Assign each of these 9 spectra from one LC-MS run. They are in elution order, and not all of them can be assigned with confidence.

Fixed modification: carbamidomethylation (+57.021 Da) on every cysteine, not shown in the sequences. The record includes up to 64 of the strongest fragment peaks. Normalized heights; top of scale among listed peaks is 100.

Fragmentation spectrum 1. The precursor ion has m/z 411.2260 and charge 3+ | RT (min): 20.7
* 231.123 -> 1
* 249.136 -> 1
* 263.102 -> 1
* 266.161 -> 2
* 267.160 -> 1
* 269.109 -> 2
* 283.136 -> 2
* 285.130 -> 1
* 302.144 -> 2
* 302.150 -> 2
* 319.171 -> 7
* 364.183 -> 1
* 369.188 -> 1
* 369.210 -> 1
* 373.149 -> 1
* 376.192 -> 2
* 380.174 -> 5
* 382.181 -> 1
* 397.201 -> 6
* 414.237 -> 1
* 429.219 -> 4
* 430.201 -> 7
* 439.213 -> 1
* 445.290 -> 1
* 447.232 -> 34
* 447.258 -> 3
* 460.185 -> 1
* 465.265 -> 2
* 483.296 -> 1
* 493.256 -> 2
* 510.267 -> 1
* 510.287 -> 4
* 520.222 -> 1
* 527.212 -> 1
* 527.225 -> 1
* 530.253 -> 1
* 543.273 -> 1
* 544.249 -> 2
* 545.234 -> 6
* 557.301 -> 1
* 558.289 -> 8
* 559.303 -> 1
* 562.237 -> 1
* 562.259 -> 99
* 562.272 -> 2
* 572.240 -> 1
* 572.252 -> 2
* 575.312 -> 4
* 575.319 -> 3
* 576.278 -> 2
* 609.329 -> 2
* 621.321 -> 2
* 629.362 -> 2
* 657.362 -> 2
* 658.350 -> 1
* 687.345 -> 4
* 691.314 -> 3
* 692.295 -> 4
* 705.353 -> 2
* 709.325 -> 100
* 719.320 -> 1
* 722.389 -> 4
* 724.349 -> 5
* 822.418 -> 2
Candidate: KHMLFQNSVK - strong, 90%
Modified residues: none
Fragment annotation: 558.289 [y5-NH3] | 397.201 [b3] | 380.174 [b3-NH3] | 722.389 [y6] | 575.312 [y5] | 510.287 [b4] | 447.258 [y4] | 705.353 [y6-NH3] | 657.362 [b5] | 493.256 [b4-NH3] | 629.362 [a5] | 266.161 [b2] | 249.136 [b2-NH3] | 543.273 [b9++] | 557.301 [y5-H2O] | 369.210 [a3]
Likely interfering peptide: IFDQSGR (2+, m/z 411.71): 319.171 [y3] | 447.232 [y4] | 562.259 [y5] | 709.325 [y6]

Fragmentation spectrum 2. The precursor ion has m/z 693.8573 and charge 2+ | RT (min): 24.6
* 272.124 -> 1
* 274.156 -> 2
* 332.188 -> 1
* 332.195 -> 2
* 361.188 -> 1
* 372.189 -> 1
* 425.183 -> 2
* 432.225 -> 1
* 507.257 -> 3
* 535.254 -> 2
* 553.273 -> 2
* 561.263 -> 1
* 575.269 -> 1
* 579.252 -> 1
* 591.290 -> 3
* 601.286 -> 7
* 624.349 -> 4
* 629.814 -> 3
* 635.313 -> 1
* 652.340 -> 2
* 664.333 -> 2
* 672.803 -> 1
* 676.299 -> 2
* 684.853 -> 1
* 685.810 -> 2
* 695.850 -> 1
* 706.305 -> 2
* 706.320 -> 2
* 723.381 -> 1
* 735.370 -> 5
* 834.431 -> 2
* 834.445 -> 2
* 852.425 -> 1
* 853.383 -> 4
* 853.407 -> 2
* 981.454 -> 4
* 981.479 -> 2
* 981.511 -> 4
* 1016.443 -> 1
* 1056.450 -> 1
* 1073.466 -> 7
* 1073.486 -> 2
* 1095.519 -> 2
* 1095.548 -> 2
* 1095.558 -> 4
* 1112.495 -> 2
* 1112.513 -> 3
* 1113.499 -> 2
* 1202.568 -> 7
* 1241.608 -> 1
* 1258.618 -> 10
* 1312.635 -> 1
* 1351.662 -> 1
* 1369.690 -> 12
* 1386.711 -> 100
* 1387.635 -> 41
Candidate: KYNFVAEEMKK - very strong, 99%
Modified residues: none
Fragment annotation: 1386.711 [p] | 1258.618 [y10] | 735.370 [y6] | 981.511 [y8] | 624.349 [a5] | 1112.513 [b9] | 629.814 [y10++] | 834.445 [y7] | 1095.548 [y9] | 652.340 [b5] | 664.333 [y5] | 981.479 [b8] | 553.273 [b4] | 834.431 [b7-H2O] | 274.156 [b2-H2O] | 635.313 [b5-NH3] | 684.853 [p-H2O++] | 723.381 [b6] | 1241.608 [y10-NH3] | 852.425 [b7]

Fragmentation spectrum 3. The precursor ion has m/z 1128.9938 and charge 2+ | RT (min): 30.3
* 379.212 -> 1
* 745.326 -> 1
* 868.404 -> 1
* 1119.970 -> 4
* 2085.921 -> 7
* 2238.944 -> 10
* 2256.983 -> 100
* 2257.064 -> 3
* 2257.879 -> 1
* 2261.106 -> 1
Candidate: GNPSGGFQNNTNNSGFNNGGFR - weak, 60%; alternatively none of these - weak, 40%
Fragment annotation: 2256.983 [p] | 2085.921 [y20] | 1119.970 [p-H2O++] | 379.212 [y3] | 745.326 [b8] | 868.404 [y8]

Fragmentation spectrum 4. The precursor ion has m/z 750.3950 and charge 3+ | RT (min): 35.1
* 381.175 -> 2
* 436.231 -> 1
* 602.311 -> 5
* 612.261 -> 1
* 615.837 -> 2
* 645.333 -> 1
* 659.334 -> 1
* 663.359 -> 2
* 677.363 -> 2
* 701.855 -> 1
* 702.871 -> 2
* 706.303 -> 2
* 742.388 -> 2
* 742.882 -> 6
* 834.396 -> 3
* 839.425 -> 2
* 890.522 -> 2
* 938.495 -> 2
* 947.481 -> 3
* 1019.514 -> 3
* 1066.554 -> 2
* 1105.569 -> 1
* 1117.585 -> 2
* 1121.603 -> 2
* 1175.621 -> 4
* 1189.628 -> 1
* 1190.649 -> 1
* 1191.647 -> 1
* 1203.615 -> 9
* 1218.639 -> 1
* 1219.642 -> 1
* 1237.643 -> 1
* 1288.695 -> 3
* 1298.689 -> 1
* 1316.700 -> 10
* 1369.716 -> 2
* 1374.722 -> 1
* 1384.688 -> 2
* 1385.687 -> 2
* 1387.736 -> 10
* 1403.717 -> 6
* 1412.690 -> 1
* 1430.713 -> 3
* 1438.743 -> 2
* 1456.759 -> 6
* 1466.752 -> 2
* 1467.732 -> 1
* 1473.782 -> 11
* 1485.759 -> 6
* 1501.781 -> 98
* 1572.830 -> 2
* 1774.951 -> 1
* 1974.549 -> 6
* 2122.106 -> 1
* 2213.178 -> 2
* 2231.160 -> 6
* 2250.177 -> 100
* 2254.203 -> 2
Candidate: KGTQYVVQDLGIIKDDASNGK - strong, 90%
Modified residues: none
Fragment annotation: 834.396 [y8] | 947.481 [y9] | 1019.514 [b9] | 706.303 [y7] | 1117.585 [y11] | 677.363 [b6] | 615.837 [y12++] | 1572.830 [y15] | 1189.628 [b11]

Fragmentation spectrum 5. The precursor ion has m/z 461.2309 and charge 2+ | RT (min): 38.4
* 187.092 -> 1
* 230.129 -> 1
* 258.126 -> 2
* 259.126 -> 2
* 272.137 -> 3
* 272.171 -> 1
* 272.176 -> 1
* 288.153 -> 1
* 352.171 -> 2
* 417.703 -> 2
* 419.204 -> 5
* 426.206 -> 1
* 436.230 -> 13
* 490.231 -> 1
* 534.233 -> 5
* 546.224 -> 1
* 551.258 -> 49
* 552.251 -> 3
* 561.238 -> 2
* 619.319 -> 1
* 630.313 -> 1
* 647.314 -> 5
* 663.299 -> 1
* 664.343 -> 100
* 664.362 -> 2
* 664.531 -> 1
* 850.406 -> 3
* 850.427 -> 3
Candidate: AWIDFNR - very strong, 99%
Modified residues: none
Fragment annotation: 664.343 [y5] | 551.258 [y4] | 436.230 [y3] | 534.233 [y4-NH3] | 419.204 [y3-NH3] | 647.314 [y5-NH3] | 850.427 [y6] | 272.137 [y2-NH3] | 258.126 [b2] | 230.129 [a2] | 490.231 [int(IDFN)]

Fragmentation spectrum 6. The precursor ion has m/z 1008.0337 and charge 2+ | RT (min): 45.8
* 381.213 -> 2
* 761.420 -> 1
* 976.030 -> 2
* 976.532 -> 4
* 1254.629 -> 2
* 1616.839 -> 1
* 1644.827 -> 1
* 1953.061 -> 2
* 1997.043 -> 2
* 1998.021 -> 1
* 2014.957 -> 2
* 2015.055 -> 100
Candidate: AVSIYLNPTKDAM(+15.99)TIFSK - weak, 60%; alternatively none of these - weak, 40%
Fragment annotation: 2015.055 [p] | 976.532 [p-CH4SO++ M+1] | 976.030 [p-CH4SO++] | 381.213 [y3] | 1254.629 [y11] | 1644.827 [y14] | 761.420 [b7] | 1616.839 [b15-H2O]

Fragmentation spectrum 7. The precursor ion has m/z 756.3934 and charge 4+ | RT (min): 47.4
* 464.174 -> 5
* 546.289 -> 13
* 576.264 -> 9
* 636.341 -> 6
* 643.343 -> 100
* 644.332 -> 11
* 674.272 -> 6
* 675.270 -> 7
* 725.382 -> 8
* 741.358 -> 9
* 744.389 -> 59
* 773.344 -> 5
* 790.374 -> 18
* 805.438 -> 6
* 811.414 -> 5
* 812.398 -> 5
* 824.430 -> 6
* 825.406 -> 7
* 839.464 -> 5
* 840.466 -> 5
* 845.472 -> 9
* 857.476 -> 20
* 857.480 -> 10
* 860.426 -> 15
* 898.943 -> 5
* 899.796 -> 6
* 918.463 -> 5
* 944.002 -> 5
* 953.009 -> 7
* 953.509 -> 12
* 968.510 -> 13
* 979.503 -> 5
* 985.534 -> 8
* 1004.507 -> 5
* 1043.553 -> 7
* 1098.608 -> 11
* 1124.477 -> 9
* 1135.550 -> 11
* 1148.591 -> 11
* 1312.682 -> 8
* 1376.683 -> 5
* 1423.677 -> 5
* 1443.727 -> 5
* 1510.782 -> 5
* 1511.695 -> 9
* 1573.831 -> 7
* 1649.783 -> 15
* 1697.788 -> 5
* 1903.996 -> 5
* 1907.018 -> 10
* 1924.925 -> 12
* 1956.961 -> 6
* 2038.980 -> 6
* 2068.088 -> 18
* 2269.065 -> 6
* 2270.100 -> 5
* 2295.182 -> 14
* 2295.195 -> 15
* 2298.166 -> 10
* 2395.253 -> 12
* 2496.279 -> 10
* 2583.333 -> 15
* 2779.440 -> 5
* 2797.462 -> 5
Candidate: INYDANVPTDHLAGPAFQIQITPPSTNK - strong, 90%
Modified residues: none
Fragment annotation: 643.343 [y6] | 744.389 [y7] | 857.476 [y8] | 790.374 [b7] | 1649.783 [b16] | 546.289 [y5] | 968.510 [y9-NH3] | 1924.925 [b18] | 1098.608 [y10] | 741.358 [b14++] | 985.534 [y9] | 825.406 [b16++] | 674.272 [b6-NH3] | 773.344 [b7-NH3] | 898.943 [b17++] | 839.464 [y8-H2O]

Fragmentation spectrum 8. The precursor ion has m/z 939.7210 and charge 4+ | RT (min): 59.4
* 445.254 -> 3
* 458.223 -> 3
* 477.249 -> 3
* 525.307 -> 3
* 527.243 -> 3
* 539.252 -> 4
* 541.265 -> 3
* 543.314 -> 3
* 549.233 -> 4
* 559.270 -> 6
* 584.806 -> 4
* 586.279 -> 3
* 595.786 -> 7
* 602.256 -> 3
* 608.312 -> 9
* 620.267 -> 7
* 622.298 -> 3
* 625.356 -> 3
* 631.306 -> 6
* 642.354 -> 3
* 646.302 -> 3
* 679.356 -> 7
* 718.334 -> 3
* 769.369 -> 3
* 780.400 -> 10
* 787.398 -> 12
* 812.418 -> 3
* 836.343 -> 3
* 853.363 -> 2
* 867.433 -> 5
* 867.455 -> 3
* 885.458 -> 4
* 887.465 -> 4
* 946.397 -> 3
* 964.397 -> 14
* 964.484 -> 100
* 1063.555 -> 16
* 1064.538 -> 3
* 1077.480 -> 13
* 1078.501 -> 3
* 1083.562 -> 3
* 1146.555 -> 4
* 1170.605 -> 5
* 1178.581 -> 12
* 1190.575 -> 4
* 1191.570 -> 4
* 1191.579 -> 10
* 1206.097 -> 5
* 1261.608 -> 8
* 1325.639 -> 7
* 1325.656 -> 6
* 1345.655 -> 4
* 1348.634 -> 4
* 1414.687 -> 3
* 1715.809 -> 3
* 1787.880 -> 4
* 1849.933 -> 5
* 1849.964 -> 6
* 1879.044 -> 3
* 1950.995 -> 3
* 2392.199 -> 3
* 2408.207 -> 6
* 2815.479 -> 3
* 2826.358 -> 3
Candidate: NGTFEASEQILASPTSTATPVTNLFDVPSTAYNGVR - very strong, 99%
Modified residues: none
Fragment annotation: 964.484 [y9] | 1063.555 [y10] | 964.397 [b9] | 1077.480 [b10] | 1178.581 [y11] | 780.400 [y7] | 608.312 [y5] | 1261.608 [b12] | 679.356 [y6] | 620.267 [b6] | 1325.656 [y12] | 559.270 [int(PTSTAT)] | 2408.207 [y23] | 1849.933 [y17] | 867.433 [y8] | 549.233 [b5] | 1348.634 [b13] | 1191.570 [b11 M+1] | 1787.880 [b18-H2O] | 1190.575 [b11] | 1950.995 [y18] | 946.397 [b9-H2O] | 602.256 [b6-H2O] | 836.343 [b8] | 445.254 [y4] | 458.223 [int(SEQI)] | 525.307 [int(PVTNL)]

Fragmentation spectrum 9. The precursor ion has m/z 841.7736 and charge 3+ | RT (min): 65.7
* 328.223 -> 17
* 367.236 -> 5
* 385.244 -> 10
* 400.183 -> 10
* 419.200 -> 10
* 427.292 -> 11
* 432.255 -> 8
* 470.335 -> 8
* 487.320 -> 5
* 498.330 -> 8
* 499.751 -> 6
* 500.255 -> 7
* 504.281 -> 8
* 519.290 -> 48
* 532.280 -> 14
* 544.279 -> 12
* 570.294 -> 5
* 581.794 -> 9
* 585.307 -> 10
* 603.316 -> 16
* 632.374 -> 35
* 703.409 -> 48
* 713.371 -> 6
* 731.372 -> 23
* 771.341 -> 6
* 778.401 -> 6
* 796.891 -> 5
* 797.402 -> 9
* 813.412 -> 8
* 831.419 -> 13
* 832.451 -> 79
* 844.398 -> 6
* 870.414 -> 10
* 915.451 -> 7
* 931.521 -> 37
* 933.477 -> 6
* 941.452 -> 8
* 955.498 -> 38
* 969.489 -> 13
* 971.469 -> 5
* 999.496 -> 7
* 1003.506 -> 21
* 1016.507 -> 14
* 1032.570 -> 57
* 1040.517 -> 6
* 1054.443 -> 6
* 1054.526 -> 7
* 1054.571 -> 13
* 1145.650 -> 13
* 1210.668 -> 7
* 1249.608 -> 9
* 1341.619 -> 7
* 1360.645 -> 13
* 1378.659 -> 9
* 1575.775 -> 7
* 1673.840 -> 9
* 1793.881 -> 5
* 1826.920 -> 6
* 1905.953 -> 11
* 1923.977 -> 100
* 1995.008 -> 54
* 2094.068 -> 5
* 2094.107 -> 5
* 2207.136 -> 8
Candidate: M(+15.99)ASILAGATTTAGSEITVEALSSVAR - very strong, 99%
Modified residues: oxidation on M1
Fragment annotation: 832.451 [y8] | 1032.570 [y10] | 703.409 [y7] | 519.290 [y5] | 931.521 [y9] | 632.374 [y6] | 731.372 [b8] | 603.316 [b6] | 532.280 [b5] | 1016.507 [b11-H2O] | 1360.645 [b15-H2O] | 1145.650 [y11] | 585.307 [b6-H2O] | 385.244 [int(ASIL)] | 419.200 [b4] | 1378.659 [b15] | 1249.608 [b14] | 1673.840 [b18-H2O] | 432.255 [y4] | 915.451 [b10-H2O] | 933.477 [b10] | 713.371 [b8-H2O]

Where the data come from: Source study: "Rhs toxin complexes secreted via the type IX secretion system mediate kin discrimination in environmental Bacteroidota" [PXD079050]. organism=Chryseobacterium nematophagum. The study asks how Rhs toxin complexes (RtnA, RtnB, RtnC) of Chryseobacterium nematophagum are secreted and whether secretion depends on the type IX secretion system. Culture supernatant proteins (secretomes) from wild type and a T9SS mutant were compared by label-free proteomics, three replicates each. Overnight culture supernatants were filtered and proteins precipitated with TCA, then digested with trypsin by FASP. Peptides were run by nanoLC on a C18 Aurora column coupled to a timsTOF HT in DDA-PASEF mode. Sample details: material: culture supernatant (secreted proteins); genotype: wild type; time: overnight culture; extract: TCA precipitation. Proteolysis was carried out with trypsin. Measured on timsTOF HT.